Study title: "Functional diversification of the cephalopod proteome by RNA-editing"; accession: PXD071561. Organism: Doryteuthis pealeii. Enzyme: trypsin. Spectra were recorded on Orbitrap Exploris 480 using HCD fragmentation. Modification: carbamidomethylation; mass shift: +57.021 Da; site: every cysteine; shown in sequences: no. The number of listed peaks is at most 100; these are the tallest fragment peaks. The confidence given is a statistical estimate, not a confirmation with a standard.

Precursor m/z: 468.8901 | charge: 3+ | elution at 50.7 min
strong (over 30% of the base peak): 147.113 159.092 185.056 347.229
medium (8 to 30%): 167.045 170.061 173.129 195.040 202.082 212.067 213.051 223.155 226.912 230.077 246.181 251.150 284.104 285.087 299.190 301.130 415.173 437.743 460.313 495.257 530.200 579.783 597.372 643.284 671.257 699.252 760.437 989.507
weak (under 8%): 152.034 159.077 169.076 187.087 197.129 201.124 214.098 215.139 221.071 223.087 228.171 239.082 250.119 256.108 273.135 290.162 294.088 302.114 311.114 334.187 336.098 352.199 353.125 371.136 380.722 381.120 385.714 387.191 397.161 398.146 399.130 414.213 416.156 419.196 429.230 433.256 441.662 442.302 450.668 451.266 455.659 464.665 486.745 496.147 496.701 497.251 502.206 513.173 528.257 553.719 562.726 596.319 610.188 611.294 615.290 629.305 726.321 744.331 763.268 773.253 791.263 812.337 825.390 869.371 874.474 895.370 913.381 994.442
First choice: DNWDNYHITVK (firm)
Modified residues: none
Elemental formula: C63H89N17O20
Error: +1.1 ppm
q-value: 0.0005
From protein: Na+/K+ ATPase beta subunit (A4LAB0)
Position in protein: 208-218
Peak annotations: 159.09 [imm W]; 147.11 [y1]; 347.23 [y3]; 230.08 [b2]; 597.37 [y5]; 460.31 [y4]; 246.18 [y2]; 213.05 [b2-NH3]; 212.07 [b2-H2O]; 530.20 [int(NWDN)]; 202.08 [a2]; 495.26 [y8^2]; 251.15 [int(HI)]; 760.44 [y6]; 173.13 [int(TV-CO)]; 415.17 [int(NYH)]; 301.13 [int(NW)]; 579.78 [y9-NH3^2]; 989.51 [y8]; 437.74 [y7^2]; 223.16 [int(HI-CO)]; 299.19 [y5^2]; 399.13 [b3-NH3]; 273.14 [int(NW-CO)]; 874.47 [y7]; 380.72 [y6^2]; 791.26 [b6-NH3]; 352.20 [int(HIT)]; 215.14 [int(IT)]; 464.67 [b7-NH3^2]; 414.21 [int(YHI)]; 197.13 [int(IT-H2O)]; 451.27 [int(HITV)]; 486.75 [y8-NH3^2]; 334.19 [int(HIT-H2O)]; 442.30 [y4-H2O]; 302.11 [int(WD)]; 528.26 [int(NYHI)]; 513.17 [b4-H2O]; 201.12 [int(TV)]; 398.15 [b3-H2O]; 228.17 [y2-H2O]; 429.23 [y7-NH3^2]; 416.16 [b3]